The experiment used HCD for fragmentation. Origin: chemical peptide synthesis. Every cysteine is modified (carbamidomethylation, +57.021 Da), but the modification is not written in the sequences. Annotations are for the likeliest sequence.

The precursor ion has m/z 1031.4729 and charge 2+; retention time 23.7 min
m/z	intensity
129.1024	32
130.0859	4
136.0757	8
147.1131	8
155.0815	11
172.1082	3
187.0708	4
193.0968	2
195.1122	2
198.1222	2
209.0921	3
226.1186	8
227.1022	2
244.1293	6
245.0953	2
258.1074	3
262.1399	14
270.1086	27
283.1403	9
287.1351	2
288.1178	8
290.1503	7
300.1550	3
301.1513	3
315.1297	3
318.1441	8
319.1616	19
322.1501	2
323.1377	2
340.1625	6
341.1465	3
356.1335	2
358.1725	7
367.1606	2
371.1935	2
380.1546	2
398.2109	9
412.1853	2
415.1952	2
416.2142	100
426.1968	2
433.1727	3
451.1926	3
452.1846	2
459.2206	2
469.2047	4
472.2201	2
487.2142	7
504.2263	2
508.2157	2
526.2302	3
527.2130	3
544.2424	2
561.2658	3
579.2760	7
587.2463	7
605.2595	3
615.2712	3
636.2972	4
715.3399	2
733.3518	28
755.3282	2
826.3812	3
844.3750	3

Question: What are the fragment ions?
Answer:
147.1131	y1
262.1399	y2
319.1616	y3
416.2142	y4
579.2760	y5
636.2972	y6
733.3518	y7
301.1513	b3
358.1725	b4
487.2142	b5
615.2712	b6
844.3750	b9
129.1024	y1-18
130.0859	y1-17
244.1293	y2-18
561.2658	y5-18
715.3399	y7-18
283.1403	b3-18
340.1625	b4-18
341.1465	b4-17
469.2047	b5-18
755.3282	b8-18
459.2206	a5
155.0815	internal PG
187.0708	internal GE
209.0921	internal EP-18
227.1022	internal EP
258.1074	internal EQ
270.1086	internal PGD
287.1351	internal QGT
300.1550	internal GEL
315.1297	internal GEQ
318.1441	internal PGY
371.1935	internal AGEL
415.1952	internal PGYP
433.1727	internal YPGD
472.2201	internal PGYPG
587.2463	internal PGYPGD
136.0757	imm. Y

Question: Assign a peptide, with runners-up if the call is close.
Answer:
1. GDKGEQGTAGELGEPGYPGDK (prob. 99%)